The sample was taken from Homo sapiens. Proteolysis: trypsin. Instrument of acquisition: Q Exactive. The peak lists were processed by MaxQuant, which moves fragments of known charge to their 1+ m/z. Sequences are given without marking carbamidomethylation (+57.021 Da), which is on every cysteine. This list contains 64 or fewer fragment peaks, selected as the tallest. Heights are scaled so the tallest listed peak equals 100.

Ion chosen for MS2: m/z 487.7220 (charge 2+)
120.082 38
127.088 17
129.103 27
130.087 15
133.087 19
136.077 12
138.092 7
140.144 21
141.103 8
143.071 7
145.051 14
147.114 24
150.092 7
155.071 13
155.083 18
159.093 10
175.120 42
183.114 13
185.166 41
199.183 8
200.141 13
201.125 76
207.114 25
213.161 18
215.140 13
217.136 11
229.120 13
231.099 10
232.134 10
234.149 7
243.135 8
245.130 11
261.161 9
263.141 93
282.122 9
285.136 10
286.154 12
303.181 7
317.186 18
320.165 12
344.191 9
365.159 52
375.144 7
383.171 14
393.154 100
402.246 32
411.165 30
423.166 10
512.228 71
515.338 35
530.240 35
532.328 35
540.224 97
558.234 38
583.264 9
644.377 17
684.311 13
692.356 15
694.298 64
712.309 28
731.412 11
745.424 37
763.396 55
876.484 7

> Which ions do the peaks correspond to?
263.141 (y2+ +PF), 320.165 (y3+ +G), 411.165 (b4+), 558.234 (b5+ +F), 712.309 (b7+ +PG), 245.130 (y2-H2O+), 393.154 (b4-H2O+), 540.224 (b5-H2O+), 694.298 (b7-H2O+), 383.171 (a4+), 530.240 (a5+), 684.311 (a7+), 282.122 (internal-GSH), 120.082 (immonium F)

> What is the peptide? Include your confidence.
  EGSHFPGPF: near certain

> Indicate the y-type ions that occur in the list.
y2 and y3.

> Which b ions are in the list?
b4, b5 and b7.